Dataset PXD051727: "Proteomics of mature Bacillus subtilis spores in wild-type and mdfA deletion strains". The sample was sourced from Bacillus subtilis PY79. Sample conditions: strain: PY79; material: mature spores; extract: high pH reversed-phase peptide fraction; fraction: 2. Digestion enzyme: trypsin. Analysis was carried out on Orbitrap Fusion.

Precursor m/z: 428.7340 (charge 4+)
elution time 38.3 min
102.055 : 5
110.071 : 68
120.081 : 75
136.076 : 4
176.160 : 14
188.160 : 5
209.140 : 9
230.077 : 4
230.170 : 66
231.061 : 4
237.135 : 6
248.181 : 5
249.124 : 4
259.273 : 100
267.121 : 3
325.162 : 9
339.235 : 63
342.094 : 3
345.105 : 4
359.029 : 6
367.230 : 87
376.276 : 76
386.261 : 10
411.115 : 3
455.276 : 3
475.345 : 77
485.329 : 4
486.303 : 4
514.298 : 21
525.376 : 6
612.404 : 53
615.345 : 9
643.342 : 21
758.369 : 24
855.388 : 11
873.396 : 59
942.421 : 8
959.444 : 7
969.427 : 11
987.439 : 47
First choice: [+229.1629]-HFEDDNIHVK[+229.1629]
Posterior probability: 99%
PTMs: a TMT 6/10/11-plex tag on the N-terminus and a TMT 6/10/11-plex tag on K10 | Chemical formula: C71[13C]8H120N18[15N]2O22 | Calculated monoisotopic mass: 1710.9095 Da | Mass error: -1.5 ppm | Cleavages seen: 9 of 9 | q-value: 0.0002 | Organism: Bacillus subtilis | Observed mass: 1710.907 Da
Matched peaks:
y(1): 376.276
y(2): 475.345
y(3): 612.404
b(1): 367.230
b(2): 514.298
b(3): 643.342
b(4): 758.369
b(5): 873.396
b(6): 987.439
b(5)-H2O: 855.388
b(6)-H2O: 969.427
a(1): 339.235
a(2): 486.303
a(3): 615.345
a(6): 959.444
int(HV-CO): 209.140
int(DN): 230.077
int(DD): 231.061
int(HV): 237.135
int(DDN): 345.105
imm(E): 102.055
imm(H): 110.071
imm(F): 120.081
whole tag: 230.170